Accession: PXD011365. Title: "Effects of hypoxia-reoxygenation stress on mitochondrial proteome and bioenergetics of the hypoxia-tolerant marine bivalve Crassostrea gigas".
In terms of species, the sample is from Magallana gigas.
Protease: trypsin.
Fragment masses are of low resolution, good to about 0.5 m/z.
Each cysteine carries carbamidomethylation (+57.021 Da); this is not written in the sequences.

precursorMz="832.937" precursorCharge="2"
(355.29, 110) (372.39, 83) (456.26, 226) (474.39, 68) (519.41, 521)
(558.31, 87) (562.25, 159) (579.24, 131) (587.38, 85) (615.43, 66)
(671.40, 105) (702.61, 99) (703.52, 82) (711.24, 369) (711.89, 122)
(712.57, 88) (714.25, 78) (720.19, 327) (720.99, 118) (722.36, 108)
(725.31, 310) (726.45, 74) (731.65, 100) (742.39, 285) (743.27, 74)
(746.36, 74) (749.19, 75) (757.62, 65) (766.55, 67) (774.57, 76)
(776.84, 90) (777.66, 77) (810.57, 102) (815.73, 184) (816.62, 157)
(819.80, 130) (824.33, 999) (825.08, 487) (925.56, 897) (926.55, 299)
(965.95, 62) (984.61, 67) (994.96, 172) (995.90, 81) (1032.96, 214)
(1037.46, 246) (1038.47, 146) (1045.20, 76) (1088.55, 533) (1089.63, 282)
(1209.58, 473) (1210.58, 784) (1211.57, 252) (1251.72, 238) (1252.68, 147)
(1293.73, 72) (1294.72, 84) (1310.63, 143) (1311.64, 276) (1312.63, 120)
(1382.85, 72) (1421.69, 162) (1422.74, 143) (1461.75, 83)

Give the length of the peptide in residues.
Residues: 13.

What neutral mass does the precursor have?
1663.859 Da = 2 × (m/z − 1.00728).

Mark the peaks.
372.39 = y3, 558.31 = y4, 671.40 = y5, 1209.58 = y9, 1310.63 = y10, 720.19 = y11^2+, 355.29 = b3, 456.26 = b4, 1293.73 = b10, 1421.69 = b11, 824.33 = parent-18^2+, 1422.74 = b11 isotope

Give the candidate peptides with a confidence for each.
ILQTPDYYLWQPK
Certainty: very high, 99%

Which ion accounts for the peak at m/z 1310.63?
The peak at m/z 1310.63 is the ion y10, which here means the last 10 residues (TPDYYLWQPK), charge 1+.

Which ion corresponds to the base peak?
Assignment for m/z 824.33: parent-18^2+, i.e. the whole peptide after loss of water.

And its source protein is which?
Uncharacterized protein (A0A8W8HW99), residues 37 to 49; it is shared, with other genes numbering 1.